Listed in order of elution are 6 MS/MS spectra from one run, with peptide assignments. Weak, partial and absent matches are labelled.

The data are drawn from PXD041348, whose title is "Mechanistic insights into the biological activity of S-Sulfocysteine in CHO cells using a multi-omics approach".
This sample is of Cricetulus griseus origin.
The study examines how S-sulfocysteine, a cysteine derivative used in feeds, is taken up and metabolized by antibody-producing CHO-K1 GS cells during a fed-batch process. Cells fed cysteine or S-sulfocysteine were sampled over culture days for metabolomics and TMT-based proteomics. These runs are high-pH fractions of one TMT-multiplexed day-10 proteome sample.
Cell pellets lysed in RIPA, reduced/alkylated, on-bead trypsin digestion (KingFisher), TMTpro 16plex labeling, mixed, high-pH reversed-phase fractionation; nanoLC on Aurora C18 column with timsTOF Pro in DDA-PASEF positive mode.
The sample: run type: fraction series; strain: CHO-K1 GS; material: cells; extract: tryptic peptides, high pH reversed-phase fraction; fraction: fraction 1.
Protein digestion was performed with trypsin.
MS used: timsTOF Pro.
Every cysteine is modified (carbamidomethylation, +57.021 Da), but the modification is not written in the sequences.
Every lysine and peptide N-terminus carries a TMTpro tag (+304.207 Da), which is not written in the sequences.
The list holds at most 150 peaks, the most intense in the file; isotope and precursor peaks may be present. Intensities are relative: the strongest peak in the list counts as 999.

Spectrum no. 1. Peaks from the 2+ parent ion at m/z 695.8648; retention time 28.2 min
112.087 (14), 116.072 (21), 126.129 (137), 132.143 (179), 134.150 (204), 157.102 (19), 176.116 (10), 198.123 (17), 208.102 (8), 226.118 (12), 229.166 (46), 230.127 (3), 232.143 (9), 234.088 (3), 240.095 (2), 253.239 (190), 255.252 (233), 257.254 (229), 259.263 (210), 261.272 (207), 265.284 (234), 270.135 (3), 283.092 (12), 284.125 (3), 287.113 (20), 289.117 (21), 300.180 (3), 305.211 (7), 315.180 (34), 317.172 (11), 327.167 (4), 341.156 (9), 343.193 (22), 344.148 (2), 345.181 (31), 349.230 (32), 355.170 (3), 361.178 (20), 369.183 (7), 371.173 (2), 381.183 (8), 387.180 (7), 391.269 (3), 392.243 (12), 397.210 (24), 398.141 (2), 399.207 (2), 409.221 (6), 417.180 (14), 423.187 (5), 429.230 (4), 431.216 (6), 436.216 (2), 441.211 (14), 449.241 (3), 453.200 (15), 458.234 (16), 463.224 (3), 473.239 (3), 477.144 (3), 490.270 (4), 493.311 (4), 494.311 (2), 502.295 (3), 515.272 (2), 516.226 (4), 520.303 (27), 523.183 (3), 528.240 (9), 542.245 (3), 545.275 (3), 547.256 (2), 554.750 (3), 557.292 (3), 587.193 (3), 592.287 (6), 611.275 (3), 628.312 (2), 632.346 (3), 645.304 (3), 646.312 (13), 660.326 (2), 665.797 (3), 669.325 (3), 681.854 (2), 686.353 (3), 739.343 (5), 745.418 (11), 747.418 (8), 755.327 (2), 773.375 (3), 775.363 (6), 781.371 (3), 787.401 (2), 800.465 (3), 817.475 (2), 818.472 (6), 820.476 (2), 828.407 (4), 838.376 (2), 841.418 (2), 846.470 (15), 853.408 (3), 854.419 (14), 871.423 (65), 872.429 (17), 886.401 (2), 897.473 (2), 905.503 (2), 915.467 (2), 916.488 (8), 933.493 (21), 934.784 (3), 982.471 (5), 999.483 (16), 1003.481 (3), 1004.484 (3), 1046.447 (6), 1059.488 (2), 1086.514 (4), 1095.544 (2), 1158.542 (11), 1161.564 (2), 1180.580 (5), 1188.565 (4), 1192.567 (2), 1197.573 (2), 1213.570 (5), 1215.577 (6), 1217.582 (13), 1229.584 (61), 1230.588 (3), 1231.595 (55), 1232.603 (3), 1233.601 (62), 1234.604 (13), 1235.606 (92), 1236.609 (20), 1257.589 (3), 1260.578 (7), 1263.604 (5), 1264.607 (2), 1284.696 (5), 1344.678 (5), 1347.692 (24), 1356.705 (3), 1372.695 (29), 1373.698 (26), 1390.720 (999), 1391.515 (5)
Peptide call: SQPQTSPEGR 0.90
Monoisotopic mass: 1389.7173 Da | Precursor error: -1.6 ppm | Explained intensity: 43% | Cleavages seen: 6 of 9 | Precursor neutral mass: 1389.715 Da | Residues whose order the peaks leave open: P3-Q4, T5-S6, G9-R10
Fragment annotation:
232.14 y2
361.18 y3
458.23 y4
646.31 y6
871.42 y8
436.22 y8++
999.48 y9
392.24 b1
520.30 b2
745.42 b4
933.49 b6
441.21 y4-NH3
528.24 y5-NH3
853.41 y8-H2O
502.30 b2-H2O
905.50 a6
1390.72 parent
112.09 R-NH3 immonium
305.21 intact tag
126.13 reporter ion
132.14 reporter ion
134.15 reporter ion
872.43 y8 isotope

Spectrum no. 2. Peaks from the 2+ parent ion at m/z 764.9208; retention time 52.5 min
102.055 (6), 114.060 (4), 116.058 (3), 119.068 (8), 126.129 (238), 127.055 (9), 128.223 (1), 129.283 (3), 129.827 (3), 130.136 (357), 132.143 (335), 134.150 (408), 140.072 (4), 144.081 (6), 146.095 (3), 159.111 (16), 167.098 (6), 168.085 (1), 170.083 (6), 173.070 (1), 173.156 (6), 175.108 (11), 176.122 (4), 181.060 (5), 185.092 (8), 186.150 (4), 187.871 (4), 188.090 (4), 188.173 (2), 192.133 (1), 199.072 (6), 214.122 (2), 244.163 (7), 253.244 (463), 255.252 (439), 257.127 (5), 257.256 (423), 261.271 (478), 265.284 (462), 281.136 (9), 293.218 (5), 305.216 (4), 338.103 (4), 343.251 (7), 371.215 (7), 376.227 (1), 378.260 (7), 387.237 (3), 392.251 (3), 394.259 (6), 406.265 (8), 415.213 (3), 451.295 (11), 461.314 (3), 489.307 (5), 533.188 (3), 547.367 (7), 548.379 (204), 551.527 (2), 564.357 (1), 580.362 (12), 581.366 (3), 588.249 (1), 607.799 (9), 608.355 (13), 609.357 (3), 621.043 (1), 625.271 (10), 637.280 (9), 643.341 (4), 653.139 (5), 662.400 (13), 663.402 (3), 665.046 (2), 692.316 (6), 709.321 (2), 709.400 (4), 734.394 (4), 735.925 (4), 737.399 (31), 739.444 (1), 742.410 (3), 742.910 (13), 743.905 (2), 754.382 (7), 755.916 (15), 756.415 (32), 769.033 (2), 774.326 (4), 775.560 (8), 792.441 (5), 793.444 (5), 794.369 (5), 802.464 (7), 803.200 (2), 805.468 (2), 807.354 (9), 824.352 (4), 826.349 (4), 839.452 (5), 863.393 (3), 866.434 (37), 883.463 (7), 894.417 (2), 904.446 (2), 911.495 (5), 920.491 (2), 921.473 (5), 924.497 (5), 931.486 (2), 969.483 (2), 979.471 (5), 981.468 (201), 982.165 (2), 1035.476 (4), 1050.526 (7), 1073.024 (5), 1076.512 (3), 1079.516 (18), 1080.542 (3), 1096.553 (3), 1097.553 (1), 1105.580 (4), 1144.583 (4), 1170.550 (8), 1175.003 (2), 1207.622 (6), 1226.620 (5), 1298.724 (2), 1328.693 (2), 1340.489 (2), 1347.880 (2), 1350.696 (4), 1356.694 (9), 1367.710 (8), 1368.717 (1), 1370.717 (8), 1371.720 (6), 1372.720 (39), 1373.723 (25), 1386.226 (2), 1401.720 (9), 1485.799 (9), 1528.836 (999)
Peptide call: TTTEEDPK 0.90
Monoisotopic mass: 1527.8277 Da | Precursor error: -0.5 ppm | Explained intensity: 51% | Cleavages seen: 5 of 7 | Taxon: Cricetulus griseus | Precursor neutral mass: 1527.827 Da | Residues whose order the peaks leave open: P7-K8
Fragment annotation:
548.38 y2
792.44 y4
921.47 y5
406.27 b1
608.36 b3
737.40 b4
866.43 b5
981.47 b6
904.45 y5-NH3
1105.58 y7-H2O
489.31 b2-H2O
378.26 a1
580.36 a3
709.40 a4
755.92 parent-H2O++
756.42 parent-NH3++
1528.84 parent
102.06 E immonium
305.22 intact tag
126.13 reporter ion
130.14 reporter ion
132.14 reporter ion
134.15 reporter ion
581.37 a3 isotope
609.36 b3 isotope
793.44 y4 isotope

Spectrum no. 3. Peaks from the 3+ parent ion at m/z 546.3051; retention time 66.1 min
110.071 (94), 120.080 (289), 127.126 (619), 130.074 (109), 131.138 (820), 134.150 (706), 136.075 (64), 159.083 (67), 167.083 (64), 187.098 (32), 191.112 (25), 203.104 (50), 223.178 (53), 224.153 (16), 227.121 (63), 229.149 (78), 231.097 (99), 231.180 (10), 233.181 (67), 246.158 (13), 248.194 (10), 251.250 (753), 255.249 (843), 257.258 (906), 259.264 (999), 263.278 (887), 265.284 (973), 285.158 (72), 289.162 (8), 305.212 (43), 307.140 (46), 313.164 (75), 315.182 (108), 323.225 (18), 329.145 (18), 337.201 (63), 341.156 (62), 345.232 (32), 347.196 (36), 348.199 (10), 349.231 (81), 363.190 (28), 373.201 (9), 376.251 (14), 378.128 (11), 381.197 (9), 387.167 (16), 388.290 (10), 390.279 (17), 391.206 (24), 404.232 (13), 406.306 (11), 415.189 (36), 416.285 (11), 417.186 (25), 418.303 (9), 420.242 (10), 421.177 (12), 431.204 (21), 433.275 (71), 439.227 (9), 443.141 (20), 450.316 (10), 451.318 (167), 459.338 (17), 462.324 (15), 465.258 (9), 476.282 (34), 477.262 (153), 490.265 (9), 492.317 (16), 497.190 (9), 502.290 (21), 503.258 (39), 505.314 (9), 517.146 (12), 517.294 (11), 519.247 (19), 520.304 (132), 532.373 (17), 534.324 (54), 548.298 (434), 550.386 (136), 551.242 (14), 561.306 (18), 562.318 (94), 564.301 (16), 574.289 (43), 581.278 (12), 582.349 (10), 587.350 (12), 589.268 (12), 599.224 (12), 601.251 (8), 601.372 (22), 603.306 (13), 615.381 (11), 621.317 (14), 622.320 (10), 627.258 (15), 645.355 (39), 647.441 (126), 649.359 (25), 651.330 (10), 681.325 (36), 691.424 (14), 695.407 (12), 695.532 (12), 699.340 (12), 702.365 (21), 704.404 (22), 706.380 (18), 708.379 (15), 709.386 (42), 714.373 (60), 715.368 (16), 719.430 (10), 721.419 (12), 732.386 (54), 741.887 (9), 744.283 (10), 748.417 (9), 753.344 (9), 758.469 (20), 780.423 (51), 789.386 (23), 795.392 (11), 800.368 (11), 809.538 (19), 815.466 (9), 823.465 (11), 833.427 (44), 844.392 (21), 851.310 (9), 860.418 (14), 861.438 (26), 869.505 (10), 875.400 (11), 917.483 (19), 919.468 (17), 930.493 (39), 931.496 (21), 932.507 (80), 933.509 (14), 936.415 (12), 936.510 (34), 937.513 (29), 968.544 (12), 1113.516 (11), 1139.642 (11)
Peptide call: DGAPSEEPVK 0.90
Monoisotopic mass: 1635.8965 Da | Precursor error: -1.8 ppm | Explained intensity: 28% | Cleavages seen: 9 of 9 | Taxon: Cricetulus griseus | Precursor neutral mass: 1635.893 Da | Residues whose order the peaks leave open: none
Fragment annotation:
451.32 y1
550.39 y2
647.44 y3
420.24 b1
477.26 b2
548.30 b3
645.36 b4
732.39 b5
861.44 b6
758.47 y4-H2O
714.37 b5-H2O
520.30 a3
833.43 a6
305.21 intact tag
127.13 reporter ion
131.14 reporter ion
134.15 reporter ion
Probable second peptide in the scan: QEFAASQAAADAR, 3+, precursor 547.28. Ions: y2 246.16, y5 503.26, b2 562.32, b3 709.39, b4 780.42, y8 789.39, y9 860.42

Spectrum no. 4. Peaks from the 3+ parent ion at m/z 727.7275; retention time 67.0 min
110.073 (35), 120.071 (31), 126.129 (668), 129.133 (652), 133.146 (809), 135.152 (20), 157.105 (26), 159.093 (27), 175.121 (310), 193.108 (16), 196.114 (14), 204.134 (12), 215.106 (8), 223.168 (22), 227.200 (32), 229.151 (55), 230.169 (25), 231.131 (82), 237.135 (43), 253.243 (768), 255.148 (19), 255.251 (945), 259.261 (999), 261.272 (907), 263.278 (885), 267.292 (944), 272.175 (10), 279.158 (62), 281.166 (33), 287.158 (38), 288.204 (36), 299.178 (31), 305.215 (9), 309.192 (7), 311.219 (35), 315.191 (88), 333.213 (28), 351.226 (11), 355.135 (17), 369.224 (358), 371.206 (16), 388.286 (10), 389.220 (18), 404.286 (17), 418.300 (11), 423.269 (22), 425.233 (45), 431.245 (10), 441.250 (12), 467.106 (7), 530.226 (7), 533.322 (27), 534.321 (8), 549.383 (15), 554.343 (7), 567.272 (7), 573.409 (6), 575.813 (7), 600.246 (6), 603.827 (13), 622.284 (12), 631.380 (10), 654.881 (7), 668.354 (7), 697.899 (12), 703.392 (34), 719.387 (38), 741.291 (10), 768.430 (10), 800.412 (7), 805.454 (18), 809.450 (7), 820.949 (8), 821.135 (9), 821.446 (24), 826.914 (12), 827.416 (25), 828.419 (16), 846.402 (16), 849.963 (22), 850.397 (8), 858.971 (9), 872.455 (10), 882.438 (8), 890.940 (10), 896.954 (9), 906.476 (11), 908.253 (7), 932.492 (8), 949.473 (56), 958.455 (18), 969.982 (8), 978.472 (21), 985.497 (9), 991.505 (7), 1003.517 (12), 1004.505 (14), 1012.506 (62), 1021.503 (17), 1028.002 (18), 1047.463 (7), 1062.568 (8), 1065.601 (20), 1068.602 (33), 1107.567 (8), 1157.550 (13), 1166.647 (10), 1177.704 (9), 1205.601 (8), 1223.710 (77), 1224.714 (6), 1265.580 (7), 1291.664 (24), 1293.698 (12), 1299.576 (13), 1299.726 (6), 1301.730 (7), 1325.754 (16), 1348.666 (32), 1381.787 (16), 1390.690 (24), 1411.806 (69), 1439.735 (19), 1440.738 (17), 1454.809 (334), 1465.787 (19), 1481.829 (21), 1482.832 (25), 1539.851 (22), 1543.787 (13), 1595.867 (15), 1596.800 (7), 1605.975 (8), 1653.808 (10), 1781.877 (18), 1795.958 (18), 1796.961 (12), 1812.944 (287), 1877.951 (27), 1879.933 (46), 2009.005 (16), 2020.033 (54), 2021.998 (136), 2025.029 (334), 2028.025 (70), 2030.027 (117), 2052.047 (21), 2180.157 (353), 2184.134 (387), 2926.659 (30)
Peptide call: LKEEDTSAGTGDPPR 0.90
Monoisotopic mass: 2180.1570 Da | Precursor error: +1.7 ppm | Explained intensity: 26% | Cleavages seen: 9 of 14 | Taxon: Cricetulus griseus | Precursor neutral mass: 2180.161 Da | Residues whose order the peaks leave open: K2-D5, T6-S7, G11-D12
Fragment annotation:
175.12 y1
272.18 y2
369.22 y3
958.46 y10
882.44 y14++
418.30 b1
1223.71 b5
1411.81 b7
1482.83 b8
1539.85 b9
820.95 b10++
1812.94 b12
255.15 y2-NH3
1465.79 b8-NH3
305.22 intact tag
126.13 reporter ion
129.13 reporter ion
133.15 reporter ion
135.15 reporter ion
1224.71 b5 isotope

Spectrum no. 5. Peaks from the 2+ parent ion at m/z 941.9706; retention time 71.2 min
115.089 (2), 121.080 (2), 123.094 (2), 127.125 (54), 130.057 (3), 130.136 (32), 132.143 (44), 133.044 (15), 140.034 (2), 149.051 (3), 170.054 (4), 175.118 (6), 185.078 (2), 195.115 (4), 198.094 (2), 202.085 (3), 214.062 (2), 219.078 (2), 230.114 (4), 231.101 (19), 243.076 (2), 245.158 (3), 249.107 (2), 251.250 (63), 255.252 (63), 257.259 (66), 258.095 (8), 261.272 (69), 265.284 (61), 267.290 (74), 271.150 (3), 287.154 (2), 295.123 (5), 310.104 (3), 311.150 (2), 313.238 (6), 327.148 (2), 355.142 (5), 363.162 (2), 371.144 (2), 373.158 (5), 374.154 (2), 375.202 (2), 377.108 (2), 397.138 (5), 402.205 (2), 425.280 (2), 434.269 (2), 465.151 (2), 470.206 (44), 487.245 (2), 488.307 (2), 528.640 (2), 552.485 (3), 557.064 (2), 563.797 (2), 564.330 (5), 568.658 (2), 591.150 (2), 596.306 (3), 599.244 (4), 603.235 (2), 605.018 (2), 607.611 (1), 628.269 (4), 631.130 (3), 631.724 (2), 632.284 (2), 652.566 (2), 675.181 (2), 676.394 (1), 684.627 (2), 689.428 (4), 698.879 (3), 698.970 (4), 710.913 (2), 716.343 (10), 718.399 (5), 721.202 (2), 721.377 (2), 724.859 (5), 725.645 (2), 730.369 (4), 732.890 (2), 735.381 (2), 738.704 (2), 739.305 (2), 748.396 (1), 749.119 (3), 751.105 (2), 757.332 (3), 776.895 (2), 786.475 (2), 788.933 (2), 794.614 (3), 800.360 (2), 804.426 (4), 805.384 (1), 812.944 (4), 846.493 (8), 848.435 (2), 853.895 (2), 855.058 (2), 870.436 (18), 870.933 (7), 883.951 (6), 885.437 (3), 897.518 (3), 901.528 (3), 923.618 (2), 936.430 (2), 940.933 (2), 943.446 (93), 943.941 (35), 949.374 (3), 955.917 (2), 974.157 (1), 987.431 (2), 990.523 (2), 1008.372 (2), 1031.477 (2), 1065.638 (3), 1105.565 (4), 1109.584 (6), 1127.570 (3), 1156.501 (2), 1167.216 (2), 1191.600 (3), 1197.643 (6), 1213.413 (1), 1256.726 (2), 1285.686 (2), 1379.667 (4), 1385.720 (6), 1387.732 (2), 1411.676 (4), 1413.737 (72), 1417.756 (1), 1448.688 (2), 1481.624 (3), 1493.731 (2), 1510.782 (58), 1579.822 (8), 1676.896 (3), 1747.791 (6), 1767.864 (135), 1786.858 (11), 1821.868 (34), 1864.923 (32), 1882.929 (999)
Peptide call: VERPNPEASEPPCP 0.60
Precursor neutral mass: 1881.927 Da
Fragment annotation:
373.16 y3
470.21 y4
599.24 y5
757.33 y7
689.43 b3
786.48 b4
1197.64 b8
1413.74 b10
1510.78 b11
804.43 b12++
1767.86 b13
355.14 y3-H2O
739.31 y7-H2O
1109.58 b7-NH3
1493.73 b11-NH3
1882.93 parent
133.04 C(cam) immonium
127.13 reporter ion
130.14 reporter ion
132.14 reporter ion

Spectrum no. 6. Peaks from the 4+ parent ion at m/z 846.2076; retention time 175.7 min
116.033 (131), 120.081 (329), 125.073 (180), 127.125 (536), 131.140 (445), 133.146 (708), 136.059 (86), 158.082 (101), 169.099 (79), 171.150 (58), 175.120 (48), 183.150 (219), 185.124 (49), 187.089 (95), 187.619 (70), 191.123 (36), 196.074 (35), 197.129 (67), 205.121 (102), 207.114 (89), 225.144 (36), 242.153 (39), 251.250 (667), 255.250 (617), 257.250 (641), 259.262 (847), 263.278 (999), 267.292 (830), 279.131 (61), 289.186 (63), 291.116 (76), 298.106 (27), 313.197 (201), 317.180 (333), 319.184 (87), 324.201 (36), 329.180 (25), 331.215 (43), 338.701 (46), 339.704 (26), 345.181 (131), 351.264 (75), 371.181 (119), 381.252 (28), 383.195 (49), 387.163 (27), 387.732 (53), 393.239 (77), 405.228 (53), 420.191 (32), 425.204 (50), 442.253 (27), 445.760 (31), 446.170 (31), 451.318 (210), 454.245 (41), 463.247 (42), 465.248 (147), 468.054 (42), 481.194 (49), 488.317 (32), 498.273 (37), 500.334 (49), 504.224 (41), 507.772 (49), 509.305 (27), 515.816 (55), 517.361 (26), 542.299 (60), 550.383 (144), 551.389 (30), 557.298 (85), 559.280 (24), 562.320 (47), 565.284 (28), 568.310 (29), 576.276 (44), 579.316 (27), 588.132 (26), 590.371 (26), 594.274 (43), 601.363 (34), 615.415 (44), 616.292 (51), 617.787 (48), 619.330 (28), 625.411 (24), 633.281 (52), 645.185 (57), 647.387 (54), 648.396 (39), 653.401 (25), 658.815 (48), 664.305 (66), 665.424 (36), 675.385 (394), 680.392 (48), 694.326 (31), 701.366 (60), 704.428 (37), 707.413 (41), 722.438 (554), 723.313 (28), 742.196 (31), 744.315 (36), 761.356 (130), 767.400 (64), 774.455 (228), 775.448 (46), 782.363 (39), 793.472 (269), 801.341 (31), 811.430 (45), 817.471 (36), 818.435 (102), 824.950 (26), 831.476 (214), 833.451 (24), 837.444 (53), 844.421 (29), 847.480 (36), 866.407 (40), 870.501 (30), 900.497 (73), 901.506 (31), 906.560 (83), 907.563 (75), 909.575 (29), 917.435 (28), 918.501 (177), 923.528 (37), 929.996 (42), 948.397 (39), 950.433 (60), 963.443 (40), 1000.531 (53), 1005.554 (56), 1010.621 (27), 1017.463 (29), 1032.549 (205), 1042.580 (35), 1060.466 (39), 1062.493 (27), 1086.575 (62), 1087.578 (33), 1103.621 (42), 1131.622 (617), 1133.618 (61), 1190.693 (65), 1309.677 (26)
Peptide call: CPLVGSNVPWAFMQGEIATILAGDVK 0.99
Monoisotopic mass: 3380.8122 Da | Precursor error: -3.2 ppm | Explained intensity: 35% | Cleavages seen: 13 of 25 | Precursor neutral mass: 3380.801 Da | Residues whose order the peaks leave open: P2-L3, P9-I20
Fragment annotation:
451.32 y1
550.38 y2
665.42 y3
722.44 y4
793.47 y5
906.56 y6
465.25 b1
675.39 b3
774.46 b4
831.48 b5
918.50 b6
1032.55 b7
1131.62 b8
324.20 y3-H2O++
704.43 y4-H2O
775.45 y5-H2O
900.50 b6-H2O
647.39 a3
1103.62 a8
446.17 MQGE internal
454.25 VPWA internal
568.31 PLVGSN internal
120.08 F immonium
127.13 reporter ion
131.14 reporter ion
133.15 reporter ion
551.39 y2 isotope
648.40 a3 isotope
901.51 b6-H2O isotope
907.56 y6 isotope